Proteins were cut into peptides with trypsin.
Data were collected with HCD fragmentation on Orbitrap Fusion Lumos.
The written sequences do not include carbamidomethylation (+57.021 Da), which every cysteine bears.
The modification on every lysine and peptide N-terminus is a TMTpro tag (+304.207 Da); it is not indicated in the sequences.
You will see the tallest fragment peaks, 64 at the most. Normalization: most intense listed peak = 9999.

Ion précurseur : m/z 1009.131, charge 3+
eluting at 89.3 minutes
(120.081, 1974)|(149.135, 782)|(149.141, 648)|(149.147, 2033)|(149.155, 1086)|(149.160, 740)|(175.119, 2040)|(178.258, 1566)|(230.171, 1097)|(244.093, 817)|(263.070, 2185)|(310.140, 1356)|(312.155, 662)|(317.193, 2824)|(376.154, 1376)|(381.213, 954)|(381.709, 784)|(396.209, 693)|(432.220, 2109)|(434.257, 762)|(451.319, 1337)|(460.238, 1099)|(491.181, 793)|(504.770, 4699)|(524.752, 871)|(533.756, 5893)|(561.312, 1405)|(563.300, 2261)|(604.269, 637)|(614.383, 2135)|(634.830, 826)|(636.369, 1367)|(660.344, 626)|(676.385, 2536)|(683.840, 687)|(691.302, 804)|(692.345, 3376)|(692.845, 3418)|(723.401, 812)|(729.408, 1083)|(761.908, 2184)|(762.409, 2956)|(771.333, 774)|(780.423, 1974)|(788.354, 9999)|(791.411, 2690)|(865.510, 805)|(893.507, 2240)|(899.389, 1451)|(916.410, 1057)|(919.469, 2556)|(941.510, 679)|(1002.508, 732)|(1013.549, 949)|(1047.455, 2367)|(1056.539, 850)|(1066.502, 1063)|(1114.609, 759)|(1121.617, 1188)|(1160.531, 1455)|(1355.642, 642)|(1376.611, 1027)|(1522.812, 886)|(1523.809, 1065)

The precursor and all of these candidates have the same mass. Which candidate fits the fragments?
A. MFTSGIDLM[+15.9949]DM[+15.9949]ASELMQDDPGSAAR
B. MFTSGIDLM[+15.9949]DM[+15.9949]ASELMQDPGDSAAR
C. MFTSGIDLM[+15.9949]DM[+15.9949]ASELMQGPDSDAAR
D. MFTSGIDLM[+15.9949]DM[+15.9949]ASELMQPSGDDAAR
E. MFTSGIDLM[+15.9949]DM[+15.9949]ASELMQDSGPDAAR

It is D, MFTSGIDLM[+15.9949]DM[+15.9949]ASELMQPSGDDAAR.

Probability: 0.98
Explained peaks: 788.354 is y8, 317.193 is y3, 1047.455 is y10, 432.220 is y4, 175.119 is y1, 120.081 is Imm-F, 1160.531 is y11, 899.389 is y9-NH3, 376.154 is int(DLM[+15.9949]), 916.410 is y9, 1376.611 is y13, 1056.539 is b7, 691.302 is y7, 491.181 is int(DLM[+15.9949]D), 771.333 is y8-NH3, 941.510 is b6, 604.269 is y6
Probably co-isolated: EEIDQM[+15.9949]FAAFPPDVTGNLDYK (3+), giving 451.319 is y1, 563.300 is b2, 614.383 is y2, 676.385 is b3, 729.408 is y3, 791.411 is b4, 919.469 is b5, 1066.502 is b6, 1114.609 is y7, 1355.642 is b9, 1522.812 is y11